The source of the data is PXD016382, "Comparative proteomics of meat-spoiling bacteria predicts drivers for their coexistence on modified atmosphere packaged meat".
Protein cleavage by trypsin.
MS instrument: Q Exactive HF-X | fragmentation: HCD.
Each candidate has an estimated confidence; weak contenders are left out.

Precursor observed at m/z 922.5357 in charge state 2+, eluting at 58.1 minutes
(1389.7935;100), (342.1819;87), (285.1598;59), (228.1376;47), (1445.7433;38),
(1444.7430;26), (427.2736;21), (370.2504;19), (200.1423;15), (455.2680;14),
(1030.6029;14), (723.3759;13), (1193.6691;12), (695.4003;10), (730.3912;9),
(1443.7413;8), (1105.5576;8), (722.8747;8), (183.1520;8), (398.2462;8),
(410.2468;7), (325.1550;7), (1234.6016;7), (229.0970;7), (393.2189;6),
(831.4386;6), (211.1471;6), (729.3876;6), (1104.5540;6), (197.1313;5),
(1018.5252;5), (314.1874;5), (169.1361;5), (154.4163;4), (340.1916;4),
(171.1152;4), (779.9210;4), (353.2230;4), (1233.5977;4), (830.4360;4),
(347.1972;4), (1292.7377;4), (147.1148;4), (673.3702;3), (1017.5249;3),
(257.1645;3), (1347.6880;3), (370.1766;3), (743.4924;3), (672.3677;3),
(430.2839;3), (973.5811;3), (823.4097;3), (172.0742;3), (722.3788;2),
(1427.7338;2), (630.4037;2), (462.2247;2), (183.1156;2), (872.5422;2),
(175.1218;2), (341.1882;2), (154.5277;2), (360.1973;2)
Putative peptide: INNIPVYGTELTVALAR - 0.99
Precursor error: +19.8 ppm
Backbone bonds with an ion: 11 of 16
Organism: Brochothrix thermosphacta
Measured neutral mass: 1843.057 Da
What each peak is: 175.1218 y1, 430.2839 y4, 630.4037 y6, 743.4924 y7, 973.5811 y9, 1030.6029 y10, 1193.6691 y11, 1292.7377 y12, 1389.7935 y13, 695.4003 y13(2+), 228.1376 b2, 342.1819 b3, 455.2680 b4, 325.1550 b3-NH3, 200.1423 a2, 314.1874 a3, 427.2736 a4, 169.1361 internal PV-CO, 171.1152 internal VA, 183.1520 internal IP-CO, 197.1313 internal PV, 211.1471 internal IP, 229.0970 internal NN, 360.1973 internal PVY